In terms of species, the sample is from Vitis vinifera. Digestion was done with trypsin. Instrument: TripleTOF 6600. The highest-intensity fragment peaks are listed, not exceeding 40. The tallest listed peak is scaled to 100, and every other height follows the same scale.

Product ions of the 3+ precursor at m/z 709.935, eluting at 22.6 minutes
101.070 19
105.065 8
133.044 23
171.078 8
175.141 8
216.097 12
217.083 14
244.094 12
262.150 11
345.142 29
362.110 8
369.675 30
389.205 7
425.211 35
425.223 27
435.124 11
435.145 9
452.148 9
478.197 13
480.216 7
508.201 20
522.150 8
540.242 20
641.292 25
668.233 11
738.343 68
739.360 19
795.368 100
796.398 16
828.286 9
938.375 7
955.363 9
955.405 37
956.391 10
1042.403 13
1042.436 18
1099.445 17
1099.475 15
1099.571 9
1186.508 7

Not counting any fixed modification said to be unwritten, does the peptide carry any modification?
Yep: carbamidomethylation on C5, carbamidomethylation on C6 and carbamidomethylation on C11.

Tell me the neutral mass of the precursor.
Mass (neutral) 2126.783 Da, computed as (m/z − 1.00728) × 3.

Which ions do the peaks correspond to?
y2 +SR 262.150 | y3 +Y 425.211 | y4 +D 540.242 | y5 +T 641.292 | y6 +P 738.343 | y6(2+) 369.675 | y7 +G 795.368 | y8 +C(+57.02) 955.405 | y8(2+) 478.197 | y9 +S 1042.436 | y10 +G 1099.445 | y11 +S 1186.508 | b2 +TD 217.083 | b3 +Q 345.142 | b4 +Y 508.201 | b5 +C(+57.02) 668.233 | b6 +C(+57.02) 828.286 | y8-17 938.375 | a4 480.216 | internal DQ-28 216.097 | internal DQ 244.094 | internal C(+57.02)NS 362.110 | internal C(+57.02)C(+57.02)NS 522.150 | immonium Q 101.070 | immonium C(cam) 133.044

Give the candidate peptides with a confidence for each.
TDQYC(+57.02)C(+57.02)NSGSC(+57.02)GPTDYSR
Est. probability: 85%

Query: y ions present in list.
y2, y3, y4, y5, y6, y7, y8, y9, y10 and y11.

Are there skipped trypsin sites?
None present.

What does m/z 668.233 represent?
Peak at m/z 668.233, assigned b5: the first 5 residues (TDQYC), charge 1+.